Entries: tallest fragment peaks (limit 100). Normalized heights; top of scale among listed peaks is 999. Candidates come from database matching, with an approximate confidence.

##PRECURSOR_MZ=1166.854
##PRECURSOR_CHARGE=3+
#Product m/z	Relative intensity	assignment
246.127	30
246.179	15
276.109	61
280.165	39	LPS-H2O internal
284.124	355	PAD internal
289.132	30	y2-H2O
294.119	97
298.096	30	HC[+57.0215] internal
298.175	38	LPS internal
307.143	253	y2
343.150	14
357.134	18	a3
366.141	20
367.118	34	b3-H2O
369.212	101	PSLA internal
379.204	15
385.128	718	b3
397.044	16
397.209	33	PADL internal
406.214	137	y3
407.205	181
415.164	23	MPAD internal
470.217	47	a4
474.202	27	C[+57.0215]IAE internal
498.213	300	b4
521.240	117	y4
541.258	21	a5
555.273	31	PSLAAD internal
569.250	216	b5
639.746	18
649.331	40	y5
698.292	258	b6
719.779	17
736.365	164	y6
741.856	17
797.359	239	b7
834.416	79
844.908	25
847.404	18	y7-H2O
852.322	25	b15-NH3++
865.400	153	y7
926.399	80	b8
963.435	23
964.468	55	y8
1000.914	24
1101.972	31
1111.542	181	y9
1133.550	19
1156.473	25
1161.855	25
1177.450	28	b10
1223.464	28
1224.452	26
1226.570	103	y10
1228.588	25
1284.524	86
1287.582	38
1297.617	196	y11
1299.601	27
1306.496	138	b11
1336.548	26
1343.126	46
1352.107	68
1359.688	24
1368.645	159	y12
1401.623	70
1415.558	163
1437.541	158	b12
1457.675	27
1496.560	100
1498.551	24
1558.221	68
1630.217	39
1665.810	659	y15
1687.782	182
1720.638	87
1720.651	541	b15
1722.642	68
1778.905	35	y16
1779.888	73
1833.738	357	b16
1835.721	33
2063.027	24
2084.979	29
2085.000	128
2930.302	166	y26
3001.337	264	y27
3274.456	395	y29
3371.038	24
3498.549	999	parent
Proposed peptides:
* SHC[+57.0215]IAEVENDEMPADLPSLAADFVESKDVC[+57.0215]K plus a sodium ion in place of a proton (+21.982 Da), site not determined (fairly confident)
Source protein: Albumin (ALB, P02768)
Position in protein: 311-341
Species: Homo sapiens
Neutral mass: 3497.540 Da

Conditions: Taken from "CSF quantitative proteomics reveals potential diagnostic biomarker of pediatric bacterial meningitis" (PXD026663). organism=Homo sapiens. Conditions of this sample: material: cerebrospinal fluid. Digest: trypsin. The peptides were measured on Q Exactive. Note that fragments of known charge are reported as if singly charged.